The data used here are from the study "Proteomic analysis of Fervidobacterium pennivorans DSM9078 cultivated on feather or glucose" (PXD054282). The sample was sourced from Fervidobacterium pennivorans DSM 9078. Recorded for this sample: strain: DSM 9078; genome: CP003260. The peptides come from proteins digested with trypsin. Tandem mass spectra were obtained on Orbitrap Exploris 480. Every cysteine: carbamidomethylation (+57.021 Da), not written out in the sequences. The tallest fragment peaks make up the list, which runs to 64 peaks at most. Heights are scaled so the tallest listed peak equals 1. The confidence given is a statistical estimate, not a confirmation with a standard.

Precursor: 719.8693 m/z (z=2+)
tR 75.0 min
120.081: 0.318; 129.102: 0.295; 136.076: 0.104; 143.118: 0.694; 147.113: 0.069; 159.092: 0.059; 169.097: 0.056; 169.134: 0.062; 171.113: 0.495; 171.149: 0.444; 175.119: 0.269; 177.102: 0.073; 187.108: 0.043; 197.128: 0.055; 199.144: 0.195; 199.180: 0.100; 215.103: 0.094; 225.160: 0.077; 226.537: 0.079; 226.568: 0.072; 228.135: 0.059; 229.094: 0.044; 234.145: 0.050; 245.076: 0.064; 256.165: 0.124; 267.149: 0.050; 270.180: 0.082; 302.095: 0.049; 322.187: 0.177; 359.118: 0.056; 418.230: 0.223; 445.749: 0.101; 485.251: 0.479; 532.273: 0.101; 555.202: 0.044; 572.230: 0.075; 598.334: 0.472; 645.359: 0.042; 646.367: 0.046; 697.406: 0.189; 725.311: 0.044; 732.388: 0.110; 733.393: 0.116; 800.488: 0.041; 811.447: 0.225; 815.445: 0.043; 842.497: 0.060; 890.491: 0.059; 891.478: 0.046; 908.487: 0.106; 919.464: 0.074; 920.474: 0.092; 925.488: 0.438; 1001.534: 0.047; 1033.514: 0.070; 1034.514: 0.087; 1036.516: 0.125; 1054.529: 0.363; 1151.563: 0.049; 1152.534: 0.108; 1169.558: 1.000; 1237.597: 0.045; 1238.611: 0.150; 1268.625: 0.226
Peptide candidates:
1) GLVDENNVIYFR	near certain
Calculated mass: 1437.7252 Da; Precursor mass error: -0.8 ppm; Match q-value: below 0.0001; Measured neutral mass: 1437.724 Da; Peptide ends: one end was not made by the enzyme; Stretches of unproven order: G1-L2
Marked peaks:
120.081: 0.318 (imm F); 129.102: 0.295 (?); 136.076: 0.104 (imm Y); 143.118: 0.694 (a2); 147.113: 0.069 (?); 159.092: 0.059 (?); 169.097: 0.056 (?); 169.134: 0.062 (?); 171.113: 0.495 (b2); 171.149: 0.444 (?); 175.119: 0.269 (y1); 177.102: 0.073 (?); 187.108: 0.043 (int(VD-28)); 197.128: 0.055 (?); 199.144: 0.195 (?); 199.180: 0.100 (?); 215.103: 0.094 (int(VD)); 225.160: 0.077 (?); 226.537: 0.079 (?); 226.568: 0.072 (?); 228.135: 0.059 (?); 229.094: 0.044 (int(NN)); 234.145: 0.050 (?); 245.076: 0.064 (int(DE)); 256.165: 0.124 (?); 267.149: 0.050 (?); 270.180: 0.082 (b3); 302.095: 0.049 (?); 322.187: 0.177 (y2); 359.118: 0.056 (int(DEN)); 418.230: 0.223 (?); 445.749: 0.101 (?); 485.251: 0.479 (y3); 532.273: 0.101 (?); 555.202: 0.044 (?); 572.230: 0.075 (?); 598.334: 0.472 (y4); 645.359: 0.042 (?); 646.367: 0.046 (?); 697.406: 0.189 (y5); 725.311: 0.044 (b7-17); 732.388: 0.110 (?); 733.393: 0.116 (?); 800.488: 0.041 (?); 811.447: 0.225 (y6); 815.445: 0.043 (?); 842.497: 0.060 (?); 890.491: 0.059 (?); 891.478: 0.046 (?); 908.487: 0.106 (?); 919.464: 0.074 (?); 920.474: 0.092 (?); 925.488: 0.438 (y7); 1001.534: 0.047 (?); 1033.514: 0.070 (?); 1034.514: 0.087 (?); 1036.516: 0.125 (y8-18); 1054.529: 0.363 (y8); 1151.563: 0.049 (?); 1152.534: 0.108 (y9-17); 1169.558: 1.000 (y9); 1237.597: 0.045 (?); 1238.611: 0.150 (?); 1268.625: 0.226 (y10)